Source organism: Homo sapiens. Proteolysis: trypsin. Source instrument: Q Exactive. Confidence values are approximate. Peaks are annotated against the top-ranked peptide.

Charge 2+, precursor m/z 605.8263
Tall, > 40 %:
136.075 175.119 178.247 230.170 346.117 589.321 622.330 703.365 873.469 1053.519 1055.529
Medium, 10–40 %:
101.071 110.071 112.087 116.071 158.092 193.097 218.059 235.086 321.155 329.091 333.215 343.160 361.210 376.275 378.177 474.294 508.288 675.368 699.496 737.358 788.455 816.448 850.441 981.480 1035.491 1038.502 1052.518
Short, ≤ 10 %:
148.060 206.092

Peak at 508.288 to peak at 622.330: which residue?
The separation is 114.042, consistent with asparagine (N) at residue mass 114.043.

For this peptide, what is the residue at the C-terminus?
It is arginine (R).

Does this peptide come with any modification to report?
Yes, the peptide has a TMT 6/10/11-plex tag on the N-terminus.

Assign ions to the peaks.
175.119: y1 +R; 508.288: y4 +LGY; 622.330: y5 +N; 737.358: y6 +D; 850.441: y7 +L; 361.210: b1 +[+229.1629]-M; 474.294: b2 +L; 589.321: b3 +D; 703.365: b4 +N; 816.448: b5 +L; 873.469: b6 +G; 158.092: y1-NH3; 321.155: y2-NH3; 378.177: y3-NH3; 333.215: a1; 675.368: a4; 788.455: a5; 343.160: int(LDN); 112.087: R-NH3 immonium; 136.075: Y immonium; 230.170: intact tag

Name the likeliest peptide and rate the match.
[+229.1629]-MLDNLGYR
Certainty: very high, 99%

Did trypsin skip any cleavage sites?
No site was missed.

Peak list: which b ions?
b1, b2, b3, b4, b5 and b6.

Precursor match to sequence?
The m/z should be 605.8262 in theory, so the error is +0.1 ppm.